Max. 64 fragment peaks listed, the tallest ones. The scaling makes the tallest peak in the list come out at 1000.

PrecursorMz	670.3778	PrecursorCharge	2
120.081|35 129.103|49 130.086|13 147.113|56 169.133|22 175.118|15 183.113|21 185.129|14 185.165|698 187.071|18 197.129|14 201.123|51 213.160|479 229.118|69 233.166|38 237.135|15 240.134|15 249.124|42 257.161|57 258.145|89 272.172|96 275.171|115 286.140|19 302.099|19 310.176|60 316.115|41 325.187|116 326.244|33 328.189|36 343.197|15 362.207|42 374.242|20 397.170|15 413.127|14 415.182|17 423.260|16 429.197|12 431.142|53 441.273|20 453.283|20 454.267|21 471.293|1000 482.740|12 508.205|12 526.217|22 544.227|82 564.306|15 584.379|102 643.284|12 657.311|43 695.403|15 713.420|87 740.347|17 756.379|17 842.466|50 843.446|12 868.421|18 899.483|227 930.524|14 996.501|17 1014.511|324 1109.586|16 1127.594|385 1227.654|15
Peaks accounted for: y1-H2O = 129.103 | y1-NH3 = 130.086 | y1 = 147.113 | int PV-CO = 169.133 | a2 = 185.165 | int GE = 187.071 | int PV = 197.129 | int LD-CO = 201.123 | b2 = 213.160 | int LD = 229.118 | y2-H2O = 257.161 | y2-NH3 = 258.145 | y2 = 275.171 | int LDG = 286.140 | int DGE = 302.099 | int GEE = 316.115 | int PVQ = 325.187 | b3 = 326.244 | int VLD = 328.189 | y3 = 374.242 | int LDGE = 415.182 | b4-H2O = 423.260 | int GEEI = 429.197 | int DGEE = 431.142 | b4 = 441.273 | y4-H2O = 453.283 | y4-NH3 = 454.267 | y4 = 471.293 | y10++ = 564.306 | y5 = 584.379 | y6-H2O = 695.403 | y6 = 713.420 | b7 = 756.379 | y7 = 842.466 | y8 = 899.483 | y9-H2O = 996.501 | y9 = 1014.511 | y10-H2O = 1109.586 | y10 = 1127.594
Putative peptide: LVLDGEEIPVQK
Probability: 99%
Mods: none
Molecular formula: C60H102N14O20
Bond coverage: 10 of 11
From protein: Gigaxonin (GAN, Q9H2C0)
Protein's organism: Homo sapiens
Order not fixed by the main ion series: L1-V2

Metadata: Organism: Homo sapiens. Fragmentation = HCD.